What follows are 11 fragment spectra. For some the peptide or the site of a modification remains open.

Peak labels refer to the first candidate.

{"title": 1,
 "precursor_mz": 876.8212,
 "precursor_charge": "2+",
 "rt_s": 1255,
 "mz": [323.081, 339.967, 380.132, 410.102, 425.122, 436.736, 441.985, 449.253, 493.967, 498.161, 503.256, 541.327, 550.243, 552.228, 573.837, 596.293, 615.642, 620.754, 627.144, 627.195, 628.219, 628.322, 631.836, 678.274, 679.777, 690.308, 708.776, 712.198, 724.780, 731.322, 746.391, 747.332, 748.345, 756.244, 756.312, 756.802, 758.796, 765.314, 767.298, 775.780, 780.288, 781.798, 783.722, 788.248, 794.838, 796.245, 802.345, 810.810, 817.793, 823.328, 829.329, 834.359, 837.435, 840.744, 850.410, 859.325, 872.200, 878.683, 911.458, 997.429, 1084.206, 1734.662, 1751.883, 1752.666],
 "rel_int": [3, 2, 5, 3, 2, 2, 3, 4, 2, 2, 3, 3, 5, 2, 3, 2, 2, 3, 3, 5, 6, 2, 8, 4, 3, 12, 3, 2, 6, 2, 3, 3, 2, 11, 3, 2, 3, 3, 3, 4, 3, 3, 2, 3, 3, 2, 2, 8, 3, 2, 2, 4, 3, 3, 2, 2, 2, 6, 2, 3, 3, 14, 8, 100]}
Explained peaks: y3+ = 380.132; y5+ = 627.195; y6+ = 756.244; b5+ = 690.308; b6+ = 747.332; b7+ = 834.359; b8+ = 997.429; b12++ = 767.298; b13++ = 810.810; b11-H2O++ = 678.274; precursor+ = 1752.666
Proposed peptide: C(cam)KNTWGSYEC(cam)SC(cam)SN (85%); alternatively something else (15%)
Elemental formula: C69H101N21O27S3; Explained intensity: 48%; Residues the ladder does not order: C1-W5, C10-S11

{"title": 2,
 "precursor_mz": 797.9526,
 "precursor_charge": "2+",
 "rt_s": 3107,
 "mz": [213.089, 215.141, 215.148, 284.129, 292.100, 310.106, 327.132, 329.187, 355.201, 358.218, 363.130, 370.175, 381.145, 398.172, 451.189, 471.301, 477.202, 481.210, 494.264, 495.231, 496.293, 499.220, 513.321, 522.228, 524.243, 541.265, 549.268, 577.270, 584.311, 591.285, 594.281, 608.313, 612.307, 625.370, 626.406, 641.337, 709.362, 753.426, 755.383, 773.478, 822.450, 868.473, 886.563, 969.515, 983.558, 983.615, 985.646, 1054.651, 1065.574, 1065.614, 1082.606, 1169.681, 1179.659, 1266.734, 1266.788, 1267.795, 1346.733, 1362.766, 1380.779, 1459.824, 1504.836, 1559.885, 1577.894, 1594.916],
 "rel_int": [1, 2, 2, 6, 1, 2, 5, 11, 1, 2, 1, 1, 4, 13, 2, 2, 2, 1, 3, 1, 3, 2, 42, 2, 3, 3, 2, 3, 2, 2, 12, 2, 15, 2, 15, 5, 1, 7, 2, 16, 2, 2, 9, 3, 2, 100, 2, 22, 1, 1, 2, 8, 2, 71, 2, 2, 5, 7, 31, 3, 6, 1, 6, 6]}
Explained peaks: y5+ = 513.321; y6+ = 626.406; y7+ = 773.478; y8+ = 886.563; y9+ = 983.615; y10+ = 1054.651; y11+ = 1169.681; y12+ = 1266.734; y13+ = 1380.779; b2+ = 215.141; b3+ = 329.187; b5+ = 541.265; b6+ = 612.307; b7+ = 709.362; b8+ = 822.450; b9+ = 969.515; b10+ = 1082.606; b11+ = 1179.659; y5-NH3+ = 496.293; y13-H2O+ = 1362.766; b5-NH3+ = 524.243; b10-NH3+ = 1065.574; a6+ = 584.311; precursor+ = 1594.916; int. PD = 213.089; int. PDA = 284.129; int. NPD = 327.132; int. PLF = 358.218; int. NPDA = 398.172; int. PLFI = 471.301; int. PDAPL = 494.264; int. PDAPLF = 641.337
Proposed peptide: TLNPDAPLFIPAAVR (99%)
Elemental formula: C74H119N19O20; Explained intensity: 83%; Residues the ladder does not order: T1-L2, A12-R15

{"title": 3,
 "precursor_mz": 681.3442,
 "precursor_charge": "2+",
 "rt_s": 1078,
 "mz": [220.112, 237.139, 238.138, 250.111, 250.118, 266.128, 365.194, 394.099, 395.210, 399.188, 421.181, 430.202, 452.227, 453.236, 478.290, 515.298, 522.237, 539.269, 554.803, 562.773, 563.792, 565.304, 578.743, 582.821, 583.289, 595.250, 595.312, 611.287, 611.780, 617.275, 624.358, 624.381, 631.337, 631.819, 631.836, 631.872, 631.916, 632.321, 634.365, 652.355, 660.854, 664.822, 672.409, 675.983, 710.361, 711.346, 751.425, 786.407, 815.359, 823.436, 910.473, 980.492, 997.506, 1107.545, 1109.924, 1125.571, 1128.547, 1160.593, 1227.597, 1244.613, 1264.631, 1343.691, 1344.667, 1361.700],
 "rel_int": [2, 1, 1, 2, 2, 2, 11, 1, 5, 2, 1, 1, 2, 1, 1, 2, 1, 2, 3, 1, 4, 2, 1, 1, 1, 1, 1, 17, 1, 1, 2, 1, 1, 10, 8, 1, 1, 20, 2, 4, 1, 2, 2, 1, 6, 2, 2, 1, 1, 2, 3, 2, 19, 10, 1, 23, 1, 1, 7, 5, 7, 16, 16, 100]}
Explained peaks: y3+ = 395.210; y5+ = 611.287; y6+ = 710.361; y7+ = 823.436; y8+ = 910.473; y9+ = 997.506; y10+ = 1125.571; y11++ = 631.819; b2+ = 237.139; b3+ = 365.194; b4+ = 452.227; b5+ = 539.269; b6+ = 652.355; b7+ = 751.425; y9-NH3+ = 980.492; y10-H2O+ = 1107.545; y11-H2O+ = 1244.613; b5-NH3+ = 522.237; a6+ = 624.358; precursor+ = 1361.700
Proposed peptide: VHQSSIVSEGYR (99%)
Elemental formula: C58H92N18O20; Explained intensity: 63%; Residues the ladder does not order: S8-E9, G10-R12

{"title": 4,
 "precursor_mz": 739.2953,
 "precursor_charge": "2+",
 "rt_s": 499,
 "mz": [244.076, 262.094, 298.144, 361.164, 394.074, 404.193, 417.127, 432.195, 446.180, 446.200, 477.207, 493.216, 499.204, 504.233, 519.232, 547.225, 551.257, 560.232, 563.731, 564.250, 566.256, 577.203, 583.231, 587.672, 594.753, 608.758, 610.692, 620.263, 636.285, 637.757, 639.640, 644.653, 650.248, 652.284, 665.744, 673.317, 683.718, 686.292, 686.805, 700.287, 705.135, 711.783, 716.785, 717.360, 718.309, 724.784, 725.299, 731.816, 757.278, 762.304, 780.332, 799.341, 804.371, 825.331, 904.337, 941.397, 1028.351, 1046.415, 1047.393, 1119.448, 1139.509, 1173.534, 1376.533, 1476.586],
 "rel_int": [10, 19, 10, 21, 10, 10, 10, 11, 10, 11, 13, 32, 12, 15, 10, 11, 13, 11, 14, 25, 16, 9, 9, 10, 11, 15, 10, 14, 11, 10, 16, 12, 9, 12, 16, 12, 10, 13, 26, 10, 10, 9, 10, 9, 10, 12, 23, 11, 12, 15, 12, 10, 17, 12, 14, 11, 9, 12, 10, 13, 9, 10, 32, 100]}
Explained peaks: y4+ = 493.216; y10++ = 594.753; b3+ = 446.180; y6-H2O+ = 725.299
Proposed peptide: EC(cam)RN(deam)SSYSGC(cam)TR (40%); alternatively EC(cam)RNSSYSGC(cam)TR at M+1 (5%); alternatively something else (55%)

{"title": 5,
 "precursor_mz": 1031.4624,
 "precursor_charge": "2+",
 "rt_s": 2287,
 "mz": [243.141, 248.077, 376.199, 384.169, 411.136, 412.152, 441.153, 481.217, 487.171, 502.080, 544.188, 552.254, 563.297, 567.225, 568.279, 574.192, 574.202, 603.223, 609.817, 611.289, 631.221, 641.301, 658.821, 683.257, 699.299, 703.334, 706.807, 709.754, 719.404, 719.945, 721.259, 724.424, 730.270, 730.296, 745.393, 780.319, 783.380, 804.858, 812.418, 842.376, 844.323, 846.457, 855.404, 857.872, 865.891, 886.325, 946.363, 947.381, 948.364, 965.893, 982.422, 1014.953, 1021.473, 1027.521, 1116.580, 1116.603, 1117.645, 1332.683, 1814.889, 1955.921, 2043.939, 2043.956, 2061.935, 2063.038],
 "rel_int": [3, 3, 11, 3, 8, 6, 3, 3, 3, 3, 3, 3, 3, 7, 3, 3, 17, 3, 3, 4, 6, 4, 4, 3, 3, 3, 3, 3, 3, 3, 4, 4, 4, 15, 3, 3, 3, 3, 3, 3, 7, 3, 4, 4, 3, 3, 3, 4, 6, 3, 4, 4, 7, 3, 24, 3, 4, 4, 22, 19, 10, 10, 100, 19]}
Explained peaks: y3+ = 376.199; y10+ = 1116.580; y16+ = 1814.889; b2+ = 248.077; b3+ = 411.136; b4+ = 574.192; b5+ = 631.221; b6+ = 730.296; b8+ = 946.363; precursor+ = 2061.935; int. C(cam)YY = 487.171; int. C(cam)YYG = 544.188
Proposed peptide: SC(cam)YYGVDTPSSNELISNR (75%); alternatively something else (25%)

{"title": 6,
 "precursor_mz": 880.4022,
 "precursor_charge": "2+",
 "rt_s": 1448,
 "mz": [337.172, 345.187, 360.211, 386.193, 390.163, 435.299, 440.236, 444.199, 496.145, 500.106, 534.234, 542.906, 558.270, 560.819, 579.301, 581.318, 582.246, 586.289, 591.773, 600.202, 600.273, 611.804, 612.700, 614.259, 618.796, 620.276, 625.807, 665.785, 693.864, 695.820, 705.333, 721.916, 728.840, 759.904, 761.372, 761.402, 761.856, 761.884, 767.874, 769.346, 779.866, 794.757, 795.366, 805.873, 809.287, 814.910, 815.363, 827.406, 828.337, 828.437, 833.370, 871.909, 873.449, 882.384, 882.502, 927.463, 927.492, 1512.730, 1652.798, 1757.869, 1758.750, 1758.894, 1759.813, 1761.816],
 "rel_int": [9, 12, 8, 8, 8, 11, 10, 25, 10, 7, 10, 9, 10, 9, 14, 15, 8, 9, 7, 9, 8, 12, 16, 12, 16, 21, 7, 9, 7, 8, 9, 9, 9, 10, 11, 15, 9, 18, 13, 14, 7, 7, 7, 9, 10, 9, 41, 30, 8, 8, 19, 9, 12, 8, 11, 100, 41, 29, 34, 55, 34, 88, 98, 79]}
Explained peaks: y6+ = 620.276; y9+ = 927.463; y15+ = 1512.730; b4+ = 444.199
Proposed peptide: C(cam)SPVSSSQPPLSGDDAR (30%); alternatively something else (70%)

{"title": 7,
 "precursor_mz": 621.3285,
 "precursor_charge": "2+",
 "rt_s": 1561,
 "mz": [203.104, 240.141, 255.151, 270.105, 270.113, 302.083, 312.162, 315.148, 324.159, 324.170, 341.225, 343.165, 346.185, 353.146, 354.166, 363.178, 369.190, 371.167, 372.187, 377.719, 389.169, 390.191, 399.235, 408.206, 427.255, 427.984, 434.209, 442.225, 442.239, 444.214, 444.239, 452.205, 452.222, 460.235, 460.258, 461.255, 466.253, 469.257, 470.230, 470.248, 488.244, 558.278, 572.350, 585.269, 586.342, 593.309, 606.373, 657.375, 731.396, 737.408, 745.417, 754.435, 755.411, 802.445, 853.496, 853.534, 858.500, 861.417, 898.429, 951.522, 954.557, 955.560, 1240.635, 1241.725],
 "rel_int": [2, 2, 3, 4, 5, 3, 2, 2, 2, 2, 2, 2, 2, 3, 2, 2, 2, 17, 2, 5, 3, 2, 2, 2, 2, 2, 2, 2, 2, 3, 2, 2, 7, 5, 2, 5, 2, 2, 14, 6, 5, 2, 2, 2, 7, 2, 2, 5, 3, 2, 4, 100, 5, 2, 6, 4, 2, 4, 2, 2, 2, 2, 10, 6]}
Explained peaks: y5+ = 586.342; y6+ = 657.375; y7+ = 754.435; y7++ = 377.719; y8+ = 853.496; y8++ = 427.255; y9+ = 954.557; b4+ = 389.169; b5+ = 488.244; y2-NH3+ = 255.151; y3-NH3+ = 369.190; y7-NH3+ = 737.408; y9-NH3++ = 469.257; b3-H2O+ = 270.105; b4-H2O+ = 371.167; b5-H2O+ = 470.230; y9+ 13C = 955.560
Proposed peptide: GTETVPASLNPR (90%)
Elemental formula: C52H88N16O19; Explained intensity: 58%; Residues the ladder does not order: G1-E3, S8-R12

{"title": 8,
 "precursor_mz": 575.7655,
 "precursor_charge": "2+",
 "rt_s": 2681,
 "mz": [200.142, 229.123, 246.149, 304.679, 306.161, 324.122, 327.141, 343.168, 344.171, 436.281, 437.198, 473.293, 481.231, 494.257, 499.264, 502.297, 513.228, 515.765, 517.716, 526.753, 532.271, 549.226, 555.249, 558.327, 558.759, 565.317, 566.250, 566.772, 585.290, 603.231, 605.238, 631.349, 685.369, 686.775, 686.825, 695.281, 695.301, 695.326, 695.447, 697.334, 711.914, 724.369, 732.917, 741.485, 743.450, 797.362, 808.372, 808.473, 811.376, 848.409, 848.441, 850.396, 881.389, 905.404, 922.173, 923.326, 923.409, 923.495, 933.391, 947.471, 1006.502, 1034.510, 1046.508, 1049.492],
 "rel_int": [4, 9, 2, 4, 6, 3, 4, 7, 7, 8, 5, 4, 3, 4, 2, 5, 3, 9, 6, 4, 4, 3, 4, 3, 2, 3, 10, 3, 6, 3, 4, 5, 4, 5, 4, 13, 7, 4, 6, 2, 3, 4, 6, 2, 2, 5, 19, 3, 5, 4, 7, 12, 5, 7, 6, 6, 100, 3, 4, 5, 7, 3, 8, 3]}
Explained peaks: y2+ = 306.161; y3+ = 437.198; y4+ = 566.250; y5+ = 695.281; y6+ = 808.372; y7+ = 923.409; b3+ = 343.168; b5+ = 585.290; y4-NH3+ = 549.226; y7-H2O+ = 905.404; a2+ = 200.142; precursor-H2O++ = 566.772
Proposed peptide: NIDLEEMMR (99%)
Elemental formula: C46H79N13O17S2; Explained intensity: 44%; Residues the ladder does not order: N1-I2, M8-R9

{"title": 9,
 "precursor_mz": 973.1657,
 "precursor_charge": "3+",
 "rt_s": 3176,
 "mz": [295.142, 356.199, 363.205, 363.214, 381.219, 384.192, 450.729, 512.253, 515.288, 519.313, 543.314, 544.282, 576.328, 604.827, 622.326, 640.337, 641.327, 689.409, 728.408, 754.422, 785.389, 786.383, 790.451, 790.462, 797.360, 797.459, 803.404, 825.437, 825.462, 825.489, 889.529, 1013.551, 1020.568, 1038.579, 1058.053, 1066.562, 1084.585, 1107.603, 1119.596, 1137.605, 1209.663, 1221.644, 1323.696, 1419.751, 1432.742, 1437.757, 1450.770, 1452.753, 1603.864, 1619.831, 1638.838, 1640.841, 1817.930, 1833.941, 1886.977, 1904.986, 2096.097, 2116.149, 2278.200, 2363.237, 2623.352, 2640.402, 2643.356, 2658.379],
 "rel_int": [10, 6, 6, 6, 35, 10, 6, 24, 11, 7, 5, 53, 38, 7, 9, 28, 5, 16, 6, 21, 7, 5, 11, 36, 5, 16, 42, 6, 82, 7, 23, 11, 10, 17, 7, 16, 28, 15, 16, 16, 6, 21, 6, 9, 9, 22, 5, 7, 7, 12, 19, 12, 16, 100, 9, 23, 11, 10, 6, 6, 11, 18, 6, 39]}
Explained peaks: y5+ = 576.328; y6+ = 689.409; y7+ = 790.451; y8+ = 889.529; y9+ = 1020.568; y10+ = 1107.603; y11+ = 1221.644; y13+ = 1450.770; y18+ = 1833.941; y19+ = 1904.986; y21++ = 1058.053; y22+ = 2278.200; y26+ = 2658.379; b6+ = 640.337; b7+ = 803.404; b9+ = 1013.551; b10+ = 1084.585; y13-H2O+ = 1432.742; y19-H2O+ = 1886.977; y26-H2O+ = 2640.402; b6-H2O+ = 622.326; b7-H2O+ = 785.389; b10-H2O+ = 1066.562; int. PPSV = 381.219; int. PGSAA = 384.192; int. PGSAAQ = 512.253; int. PPSVY = 544.282
Proposed peptide: (cam)-TTPPSVYPLAPGSAAQTNSMVTLGC(cam)LVK (25%); alternatively something else (75%)

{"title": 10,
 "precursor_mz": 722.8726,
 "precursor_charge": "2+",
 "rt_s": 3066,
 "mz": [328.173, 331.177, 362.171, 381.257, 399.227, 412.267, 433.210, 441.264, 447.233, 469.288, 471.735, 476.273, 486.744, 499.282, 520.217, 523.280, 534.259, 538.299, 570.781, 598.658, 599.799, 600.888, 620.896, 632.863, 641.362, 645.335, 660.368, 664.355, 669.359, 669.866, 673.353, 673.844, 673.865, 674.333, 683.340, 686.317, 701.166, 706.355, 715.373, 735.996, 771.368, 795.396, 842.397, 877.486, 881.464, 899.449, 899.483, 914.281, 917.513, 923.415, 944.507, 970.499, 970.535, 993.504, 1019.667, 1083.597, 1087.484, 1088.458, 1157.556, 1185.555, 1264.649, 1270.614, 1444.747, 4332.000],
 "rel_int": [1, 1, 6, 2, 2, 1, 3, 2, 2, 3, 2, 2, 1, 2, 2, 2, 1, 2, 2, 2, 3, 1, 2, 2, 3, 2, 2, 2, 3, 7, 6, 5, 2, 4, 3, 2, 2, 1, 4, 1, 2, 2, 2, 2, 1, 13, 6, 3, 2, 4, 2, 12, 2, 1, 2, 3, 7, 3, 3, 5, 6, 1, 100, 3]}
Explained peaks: y5+ = 673.353; y7+ = 899.449; y8+ = 970.499; y10++ = 599.799; b3+ = 362.171; b8+ = 923.415; b10+ = 1185.555; a10+ = 1157.556
Proposed peptide: VFDLAPEEYVLK with a sodium ion in place of a proton (+21.982 Da) (unlocalised) (90%)

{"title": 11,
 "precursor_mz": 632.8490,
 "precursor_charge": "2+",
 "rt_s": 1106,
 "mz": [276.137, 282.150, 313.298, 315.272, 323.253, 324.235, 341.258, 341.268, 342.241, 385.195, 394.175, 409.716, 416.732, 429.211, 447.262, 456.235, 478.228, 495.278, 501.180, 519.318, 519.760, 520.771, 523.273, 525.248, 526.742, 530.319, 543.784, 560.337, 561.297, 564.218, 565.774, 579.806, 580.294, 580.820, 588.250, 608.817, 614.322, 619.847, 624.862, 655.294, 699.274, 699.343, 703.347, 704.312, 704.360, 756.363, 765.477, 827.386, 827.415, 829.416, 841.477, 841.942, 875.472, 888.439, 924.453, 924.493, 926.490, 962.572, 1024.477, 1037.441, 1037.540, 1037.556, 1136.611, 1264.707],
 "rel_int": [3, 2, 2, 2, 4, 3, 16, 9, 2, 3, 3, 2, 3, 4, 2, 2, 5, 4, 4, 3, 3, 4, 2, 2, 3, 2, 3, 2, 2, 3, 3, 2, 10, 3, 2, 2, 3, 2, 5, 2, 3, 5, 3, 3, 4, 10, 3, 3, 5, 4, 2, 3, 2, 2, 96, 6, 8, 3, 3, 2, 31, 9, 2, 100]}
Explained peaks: y7+ = 699.343; y8+ = 756.363; y10+ = 924.453; y11+ = 1037.540; y12+ = 1136.611; b3+ = 341.258; b3-H2O+ = 323.253; b3-NH3+ = 324.235; precursor+ = 1264.707
Proposed peptide: KVIPAGSSSSFGK (99%)
Elemental formula: C56H93N15O18; Explained intensity: 59%; Residues the ladder does not order: P4-A5, S7-K13

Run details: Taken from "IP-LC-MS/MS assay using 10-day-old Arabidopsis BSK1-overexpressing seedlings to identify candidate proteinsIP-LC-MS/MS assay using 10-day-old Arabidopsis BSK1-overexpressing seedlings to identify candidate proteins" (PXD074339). The sample was taken from Arabidopsis thaliana. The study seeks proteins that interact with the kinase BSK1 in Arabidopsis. The sample: material: seedlings; time: 10 days; extract: anti-GFP immunoprecipitation. Protein digestion was performed with trypsin. MS2 spectra: CID, acquired on timsTOF Pro.